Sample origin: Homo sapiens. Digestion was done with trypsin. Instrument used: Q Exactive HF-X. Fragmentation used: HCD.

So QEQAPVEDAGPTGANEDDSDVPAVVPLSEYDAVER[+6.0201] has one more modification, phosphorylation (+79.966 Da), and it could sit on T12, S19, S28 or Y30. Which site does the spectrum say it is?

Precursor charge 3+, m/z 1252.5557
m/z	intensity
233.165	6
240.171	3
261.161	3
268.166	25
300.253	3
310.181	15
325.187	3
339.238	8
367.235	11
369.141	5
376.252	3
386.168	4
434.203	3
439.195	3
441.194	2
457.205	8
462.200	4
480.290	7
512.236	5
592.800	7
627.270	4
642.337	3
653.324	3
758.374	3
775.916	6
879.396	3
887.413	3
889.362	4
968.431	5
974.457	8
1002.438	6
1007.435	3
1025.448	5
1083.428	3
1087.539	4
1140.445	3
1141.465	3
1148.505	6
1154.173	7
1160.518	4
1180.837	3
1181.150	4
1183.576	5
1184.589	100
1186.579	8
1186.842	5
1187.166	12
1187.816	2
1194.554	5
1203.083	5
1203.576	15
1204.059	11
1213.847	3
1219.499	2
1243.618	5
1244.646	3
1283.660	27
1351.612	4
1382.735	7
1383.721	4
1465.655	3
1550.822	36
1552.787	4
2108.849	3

Modification at S19 explains b14 at 1351.612 and b15 at 1465.655; modification at T12 does not. S19, not S28, is consistent with y10 at 1184.589, y11 at 1283.660 and y14 at 1550.822. When tested against y10 at 1184.589, y11 at 1283.660 and y14 at 1550.822, the placement at S19 holds and the placement at Y30 does not. The site is S19: QEQAPVEDAGPTGANEDDS[+79.9663]DVPAVVPLSEYDAVER[+6.0201].

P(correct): 0.98
Annotated peaks:
310.181  y2
480.290  y4
758.374  y6
887.413  y7
974.457  y8
1087.539  y9
1184.589  y10
592.800  y10^2+
1283.660  y11
642.337  y11^2+
1382.735  y12
1550.822  y14
775.916  y14^2+
386.168  b3
457.205  b4
653.324  b6
968.431  b9
1025.448  b10
1351.612  b14
1465.655  b15
369.141  b3-17
439.195  b4-18
879.396  b8-18
1007.435  b10-18
268.166  internal APV
367.235  internal VPAV
512.236  internal PVEDA